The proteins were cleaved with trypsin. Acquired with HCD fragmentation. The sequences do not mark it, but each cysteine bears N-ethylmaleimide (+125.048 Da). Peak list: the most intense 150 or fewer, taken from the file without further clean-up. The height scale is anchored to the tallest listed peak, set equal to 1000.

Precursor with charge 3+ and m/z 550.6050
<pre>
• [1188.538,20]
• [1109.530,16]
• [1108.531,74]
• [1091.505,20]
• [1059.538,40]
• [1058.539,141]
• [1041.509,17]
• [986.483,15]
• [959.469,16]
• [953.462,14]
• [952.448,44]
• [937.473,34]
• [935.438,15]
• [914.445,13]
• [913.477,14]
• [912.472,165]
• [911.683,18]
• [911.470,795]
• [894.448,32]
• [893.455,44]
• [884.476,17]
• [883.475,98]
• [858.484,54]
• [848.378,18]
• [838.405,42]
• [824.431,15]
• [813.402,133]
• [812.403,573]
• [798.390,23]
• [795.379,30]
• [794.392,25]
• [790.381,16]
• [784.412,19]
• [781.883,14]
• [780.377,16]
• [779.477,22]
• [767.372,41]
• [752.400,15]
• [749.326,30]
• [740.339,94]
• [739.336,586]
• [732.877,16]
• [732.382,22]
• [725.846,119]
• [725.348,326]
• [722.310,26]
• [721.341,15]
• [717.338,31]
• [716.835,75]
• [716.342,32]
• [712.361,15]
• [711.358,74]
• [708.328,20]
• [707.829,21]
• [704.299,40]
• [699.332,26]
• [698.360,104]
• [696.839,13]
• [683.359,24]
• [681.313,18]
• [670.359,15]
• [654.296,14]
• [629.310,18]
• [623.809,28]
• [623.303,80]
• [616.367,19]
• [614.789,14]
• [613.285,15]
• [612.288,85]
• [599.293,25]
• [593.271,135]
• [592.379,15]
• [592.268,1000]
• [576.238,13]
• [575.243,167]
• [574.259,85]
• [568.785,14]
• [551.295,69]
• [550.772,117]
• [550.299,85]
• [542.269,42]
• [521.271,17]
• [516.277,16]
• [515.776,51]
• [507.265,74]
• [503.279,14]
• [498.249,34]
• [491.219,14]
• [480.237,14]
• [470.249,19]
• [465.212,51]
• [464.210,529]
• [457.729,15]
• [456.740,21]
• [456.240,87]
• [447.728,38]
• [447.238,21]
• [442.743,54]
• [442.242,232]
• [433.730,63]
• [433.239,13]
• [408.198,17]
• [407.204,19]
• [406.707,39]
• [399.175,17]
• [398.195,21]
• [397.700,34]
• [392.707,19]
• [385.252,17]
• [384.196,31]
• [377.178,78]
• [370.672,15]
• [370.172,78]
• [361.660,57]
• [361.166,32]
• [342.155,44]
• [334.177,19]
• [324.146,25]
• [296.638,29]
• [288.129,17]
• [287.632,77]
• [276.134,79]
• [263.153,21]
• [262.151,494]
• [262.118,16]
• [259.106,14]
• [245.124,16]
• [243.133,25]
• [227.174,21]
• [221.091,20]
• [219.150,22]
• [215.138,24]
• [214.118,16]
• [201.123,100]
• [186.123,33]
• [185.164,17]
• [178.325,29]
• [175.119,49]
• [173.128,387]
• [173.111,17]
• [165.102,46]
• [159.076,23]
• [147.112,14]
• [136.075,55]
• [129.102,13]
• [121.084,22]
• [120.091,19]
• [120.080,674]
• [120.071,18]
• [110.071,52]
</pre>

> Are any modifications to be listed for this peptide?
None to report.

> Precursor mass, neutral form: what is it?
Multiplying (m/z − 1.00728) by 3 gives a neutral mass of 1648.793 Da.

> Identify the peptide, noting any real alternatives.
SLGFHGVNVFQSDSR
Estimated probability: 0.99

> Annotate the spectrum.
110.071 -> immonium H, 120.080 -> immonium F, 121.084 -> immonium F isotope, 173.128 -> a2, 175.119 -> y1, 186.123 -> internal VN-28, 201.123 -> b2, 214.118 -> internal VN, 245.124 -> y2-17, 262.151 -> y2, 263.153 -> y2 isotope, 276.134 -> internal FQ, 287.632 -> y5-18^2, 296.638 -> y5^2, 342.155 -> internal GFH, 361.166 -> y6-18^2, 361.660 -> y6-17^2, 370.172 -> y6^2, 370.672 -> y6^2 isotope, 377.178 -> y3, 397.700 -> b8-18^2, 398.195 -> b8-17^2, 399.175 -> internal GFHG, 406.707 -> b8^2, 408.198 -> internal HGVN, 447.238 -> b9-18^2, 447.728 -> b9-17^2, 456.240 -> b9^2, 456.740 -> b9^2 isotope, 464.210 -> y4, 465.212 -> y4 isotope, 542.269 -> b5, 574.259 -> y5-18, 575.243 -> y5-17, 592.268 -> y5, 593.271 -> y5 isotope, 599.293 -> b6, 614.789 -> y11-17^2, 623.303 -> y11^2, 623.809 -> y11^2 isotope, 696.839 -> y12^2, 698.360 -> b7, 716.342 -> y13-18^2, 716.835 -> y13-17^2, 717.338 -> y13-17^2 isotope, 722.310 -> y6-17, 725.348 -> y13^2, 725.846 -> y13^2 isotope, 739.336 -> y6, 740.339 -> y6 isotope, 781.883 -> y14^2, 784.412 -> a8, 794.392 -> b8-18, 795.379 -> b8-17, 812.403 -> b8, 813.402 -> b8 isotope, 838.405 -> y7, 883.475 -> a9, 884.476 -> a9 isotope, 893.455 -> b9-18, 911.470 -> b9, 912.472 -> b9 isotope, 913.477 -> b9 2nd isotope, 952.448 -> y8, 1041.509 -> b10-17, 1058.539 -> b10, 1059.538 -> b10 isotope, 1091.505 -> y10-17, 1108.531 -> y10, 1109.530 -> y10 isotope